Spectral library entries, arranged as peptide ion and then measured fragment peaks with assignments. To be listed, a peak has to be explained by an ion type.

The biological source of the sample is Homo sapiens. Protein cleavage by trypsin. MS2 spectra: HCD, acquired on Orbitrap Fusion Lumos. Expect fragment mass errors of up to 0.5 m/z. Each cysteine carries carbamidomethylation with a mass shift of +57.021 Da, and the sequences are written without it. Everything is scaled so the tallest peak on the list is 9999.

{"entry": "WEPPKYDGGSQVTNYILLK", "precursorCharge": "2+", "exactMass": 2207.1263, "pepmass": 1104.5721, "mz_array": [260.1, 288.2, 316.2, 373.3, 374.2, 486.3, 649.5, 704.3, 864.5, 898.8, 947.3, 963.5, 1030.4, 1245.6, 1292.7, 1293.7, 1407.7, 1408.7, 1570.8, 1571.8, 1795.9, 1796.9], "intensity_array": [1024, 341, 912, 1064, 227, 582, 265, 588, 380, 888, 9999, 242, 328, 373, 507, 441, 795, 804, 460, 459, 273, 368], "ion": ["y2", "a2", "b2", "y3", "y3 iso1", "y4", "y5", "y13++", "y7", "y16++", "y17++", "y8", "b9", "b11", "y12", "y12 iso1", "y13", "y13 iso1", "y14", "y14 iso1", "y16", "y16 iso1"]}
Estimated probability: 99%

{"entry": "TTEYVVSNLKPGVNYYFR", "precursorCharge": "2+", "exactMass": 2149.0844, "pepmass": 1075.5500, "mz_array": [185.1, 203.1, 314.1, 332.2, 467.2, 477.2, 485.2, 495.2, 576.3, 594.3, 595.3, 648.2, 675.3, 693.4, 779.0, 828.5, 894.5, 918.4, 998.5, 1007.5, 1015.5, 1016.5, 1126.6, 1143.7, 1144.6, 1256.7, 1257.6, 1353.7, 1370.8, 1439.8, 1440.7, 1441.7, 1457.7, 1458.8, 1539.8, 1540.7, 1556.8, 1557.8, 1655.9, 1656.8], "intensity_array": [601, 362, 1312, 1226, 843, 674, 471, 1848, 688, 1324, 236, 393, 318, 361, 646, 234, 273, 442, 572, 920, 9999, 3415, 214, 3369, 1175, 1345, 617, 427, 1128, 271, 688, 377, 3728, 2088, 490, 320, 2732, 1476, 774, 316], "ion": ["b2-H2O", "b2", "b3-H2O", "b3", "a4 or y3-H2O", "b4-H2O", "y3", "b4", "b5-H2O", "b5", "b5 iso1", "y4", "b6-H2O", "b6", "y13++", "y14++", "b8", "y7", "y8-NH3", "b9", "y8", "y8 iso1", "y9-NH3", "y9", "y9 iso1", "y10", "y10 iso1", "y11-NH3", "y11", "y12-H2O", "y12-NH3", "y12-NH3 iso1", "y12", "y12 iso1", "y13-NH3", "y13-NH3 iso1", "y13", "y13 iso1", "y14", "y14 iso1"]}
Estimated probability: 99%